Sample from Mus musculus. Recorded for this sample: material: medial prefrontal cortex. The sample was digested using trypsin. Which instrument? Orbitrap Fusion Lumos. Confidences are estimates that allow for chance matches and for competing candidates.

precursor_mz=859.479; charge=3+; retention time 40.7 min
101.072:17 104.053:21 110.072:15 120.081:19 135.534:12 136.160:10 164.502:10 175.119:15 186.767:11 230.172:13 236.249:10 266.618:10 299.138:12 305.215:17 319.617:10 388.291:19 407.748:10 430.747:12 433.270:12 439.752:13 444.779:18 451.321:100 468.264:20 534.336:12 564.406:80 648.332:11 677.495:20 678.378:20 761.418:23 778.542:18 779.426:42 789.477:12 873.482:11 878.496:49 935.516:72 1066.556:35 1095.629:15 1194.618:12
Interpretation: [+304.2071]-QTGSTVGMQTSVETSTLLK[+304.2071] (0.99)
Matched intensity: 64% | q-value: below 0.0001 | Species: Mus musculus | Neutral mass: 2575.415 Da
Ion assignments:
- imm(Q), 101.072
- imm(M), 104.053
- whole tag, 305.215
- b1, 433.270
- y1, 451.321
- y2, 564.406
- y3, 677.495
- b4, 678.378
- b5-H2O, 761.418
- y4, 778.542
- b5, 779.426
- b6, 878.496
- b7, 935.516
- b8, 1066.556
- b9, 1194.618